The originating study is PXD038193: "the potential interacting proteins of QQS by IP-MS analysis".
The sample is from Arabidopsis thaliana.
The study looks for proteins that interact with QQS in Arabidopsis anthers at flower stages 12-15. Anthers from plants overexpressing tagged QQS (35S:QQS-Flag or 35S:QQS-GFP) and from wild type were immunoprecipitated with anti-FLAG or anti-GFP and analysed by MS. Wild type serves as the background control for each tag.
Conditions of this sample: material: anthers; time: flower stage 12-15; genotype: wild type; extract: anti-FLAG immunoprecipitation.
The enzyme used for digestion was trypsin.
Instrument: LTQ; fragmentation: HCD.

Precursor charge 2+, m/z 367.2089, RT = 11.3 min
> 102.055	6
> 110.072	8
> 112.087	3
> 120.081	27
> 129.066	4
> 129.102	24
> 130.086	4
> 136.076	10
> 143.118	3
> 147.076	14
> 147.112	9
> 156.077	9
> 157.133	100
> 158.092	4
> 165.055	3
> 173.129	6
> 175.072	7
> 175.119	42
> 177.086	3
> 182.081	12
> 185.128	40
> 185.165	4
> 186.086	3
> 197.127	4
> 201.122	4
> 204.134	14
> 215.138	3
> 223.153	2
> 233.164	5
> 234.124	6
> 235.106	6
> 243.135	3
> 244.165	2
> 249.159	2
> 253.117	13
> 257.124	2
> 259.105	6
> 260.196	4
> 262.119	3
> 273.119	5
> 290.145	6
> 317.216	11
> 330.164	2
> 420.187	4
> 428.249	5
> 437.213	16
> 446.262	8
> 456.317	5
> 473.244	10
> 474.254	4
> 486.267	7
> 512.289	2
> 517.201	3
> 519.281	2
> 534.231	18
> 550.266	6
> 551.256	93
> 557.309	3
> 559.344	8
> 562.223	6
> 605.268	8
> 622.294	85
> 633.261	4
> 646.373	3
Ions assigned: 147.112 -> y1, 204.134 -> y2, 317.216 -> y3, 446.262 -> y4, 559.344 -> y5, 646.373 -> y6, 175.072 -> b2, 129.102 -> y1-H2O, 130.086 -> y1-NH3, 428.249 -> y4-H2O, 147.076 -> a2, 102.055 -> immonium E
Proposed peptide: SSLEIGK [0.90]
Mods: none; Elemental formula: C31H56N8O12; Theoretical neutral mass: 732.4018 Da; Precursor mass error: +2.0 ppm; Order taken from the database: none